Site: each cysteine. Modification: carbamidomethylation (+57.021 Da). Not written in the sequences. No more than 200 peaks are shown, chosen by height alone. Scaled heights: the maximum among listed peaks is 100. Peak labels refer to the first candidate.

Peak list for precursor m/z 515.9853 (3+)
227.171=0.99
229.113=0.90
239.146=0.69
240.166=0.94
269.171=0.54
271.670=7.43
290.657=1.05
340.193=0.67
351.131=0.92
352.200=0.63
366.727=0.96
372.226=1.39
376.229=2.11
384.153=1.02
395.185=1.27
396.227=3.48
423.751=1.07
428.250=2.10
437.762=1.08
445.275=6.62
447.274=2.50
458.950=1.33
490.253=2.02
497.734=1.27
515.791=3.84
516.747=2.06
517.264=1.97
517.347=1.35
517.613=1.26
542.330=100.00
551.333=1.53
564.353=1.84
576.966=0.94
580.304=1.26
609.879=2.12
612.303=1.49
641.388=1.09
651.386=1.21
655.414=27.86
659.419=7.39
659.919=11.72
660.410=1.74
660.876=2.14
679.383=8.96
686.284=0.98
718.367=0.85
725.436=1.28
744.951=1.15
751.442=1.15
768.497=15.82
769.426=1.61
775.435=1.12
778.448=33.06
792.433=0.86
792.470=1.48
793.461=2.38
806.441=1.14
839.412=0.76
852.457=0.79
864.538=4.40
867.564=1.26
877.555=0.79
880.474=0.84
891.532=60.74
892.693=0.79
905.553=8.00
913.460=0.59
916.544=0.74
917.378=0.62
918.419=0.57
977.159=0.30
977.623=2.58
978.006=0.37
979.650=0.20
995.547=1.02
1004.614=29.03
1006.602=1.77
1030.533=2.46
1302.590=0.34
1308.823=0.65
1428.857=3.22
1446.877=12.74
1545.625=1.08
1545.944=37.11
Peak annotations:
- 445.28: y4
- 542.33: y5
- 271.67: y5(2+)
- 655.41: y6
- 768.50: y7
- 867.56: y8
- 609.88: y10(2+)
- 659.42: y11(2+)
- 1446.88: y12
- 679.38: b5
- 340.19: b5(2+)
- 778.45: b6
- 891.53: b7
- 1004.61: b8
- 551.33: b9(2+)
- 428.25: y4-NH3
- 1428.86: y12-H2O
- 437.76: b7-NH3(2+)
- 651.39: a5
- 1545.94: precursor
- 352.20: internal-HK[hydroxyisobutyryl]
- 396.23: internal-PGLQ
- 564.35: internal-HK[hydroxyisobutyryl]VL
- 659.92: y11(2+) iso1
Candidates, best first:
#1 VEVHK[hydroxyisobutyryl]VLLPGLQK (90%)
PTMs: hydroxyisobutyrylation on K5; Elemental formula: C72H124N18O19; Calculated mass: 1544.9290 Da; Mass error: +3.3 ppm; Intensity explained: 82%; Backbone bonds with an ion: 8 of 12; Protein match: Fumarate hydratase, mitochondrial (Fh, P97807); Location: 198-210; Organism: Mus musculus; Observed mass: 1544.934 Da

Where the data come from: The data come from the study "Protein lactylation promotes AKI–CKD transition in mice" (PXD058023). The analysed material came from Mus musculus. Digestion of the proteins employed trypsin. The instrument was timsTOF Pro. Note that fragments of known charge are reported as if singly charged.